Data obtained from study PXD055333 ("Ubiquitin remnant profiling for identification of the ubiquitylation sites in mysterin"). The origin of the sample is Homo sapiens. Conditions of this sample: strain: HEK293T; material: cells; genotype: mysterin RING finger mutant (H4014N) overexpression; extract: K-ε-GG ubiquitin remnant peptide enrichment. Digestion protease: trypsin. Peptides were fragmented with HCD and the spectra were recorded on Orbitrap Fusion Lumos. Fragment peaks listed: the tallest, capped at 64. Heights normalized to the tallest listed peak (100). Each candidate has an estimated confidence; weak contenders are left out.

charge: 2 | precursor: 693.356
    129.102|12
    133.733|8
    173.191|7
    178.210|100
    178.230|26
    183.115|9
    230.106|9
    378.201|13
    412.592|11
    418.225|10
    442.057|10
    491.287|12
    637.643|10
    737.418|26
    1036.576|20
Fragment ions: 129.102 = y1-H2O, 378.201 = y4, 491.287 = y5, 737.418 = y7, 1036.576 = y9
Best match: SDFGK[GG]FVLSSGK - 0.90
Modified residues: a diglycine remnant of ubiquitin on K5; Theoretical neutral mass: 1384.6987 Da; Explained intensity: 29%; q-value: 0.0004; Species: Homo sapiens; Measured neutral mass: 1384.697 Da; Residues whose order the peaks leave open: S1-F3, G4-K5, F6-V7, S9-K12